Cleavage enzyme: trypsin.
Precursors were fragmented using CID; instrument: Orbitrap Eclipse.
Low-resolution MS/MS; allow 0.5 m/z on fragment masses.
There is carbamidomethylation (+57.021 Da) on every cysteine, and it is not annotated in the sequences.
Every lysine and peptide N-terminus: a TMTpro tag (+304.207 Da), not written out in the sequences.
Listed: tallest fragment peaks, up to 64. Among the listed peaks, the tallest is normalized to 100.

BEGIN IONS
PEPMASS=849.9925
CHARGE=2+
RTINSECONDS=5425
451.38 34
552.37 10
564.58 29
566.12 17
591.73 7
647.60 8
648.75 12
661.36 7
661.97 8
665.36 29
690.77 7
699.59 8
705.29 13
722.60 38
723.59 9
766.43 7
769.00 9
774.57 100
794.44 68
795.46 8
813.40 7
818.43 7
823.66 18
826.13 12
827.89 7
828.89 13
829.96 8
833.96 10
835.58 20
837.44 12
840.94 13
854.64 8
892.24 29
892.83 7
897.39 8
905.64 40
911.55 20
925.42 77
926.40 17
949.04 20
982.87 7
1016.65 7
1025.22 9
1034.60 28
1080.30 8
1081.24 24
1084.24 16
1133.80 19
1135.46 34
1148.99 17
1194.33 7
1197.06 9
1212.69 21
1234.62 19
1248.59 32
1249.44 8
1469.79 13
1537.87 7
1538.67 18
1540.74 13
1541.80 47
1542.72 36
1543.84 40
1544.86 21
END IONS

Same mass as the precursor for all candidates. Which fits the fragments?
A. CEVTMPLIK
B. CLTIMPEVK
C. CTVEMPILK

CTVEMPILK, candidate C. The number of matched b and y ions is 9 for A, 3 for B and 13 for C.

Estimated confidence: 0.99
Identified fragments:
451.38  y1
564.58  y2
665.36  b3
766.43  a4
774.57  y4
794.44  b4
795.46  b4 M+1
840.94  prec-H2O++
897.39  a5
905.64  y5
925.42  b5
926.40  b5 M+1
1016.65  y6-H2O
1034.60  y6
1133.80  y7
1135.46  b7
1234.62  y8
1248.59  b8
1249.44  b8 M+1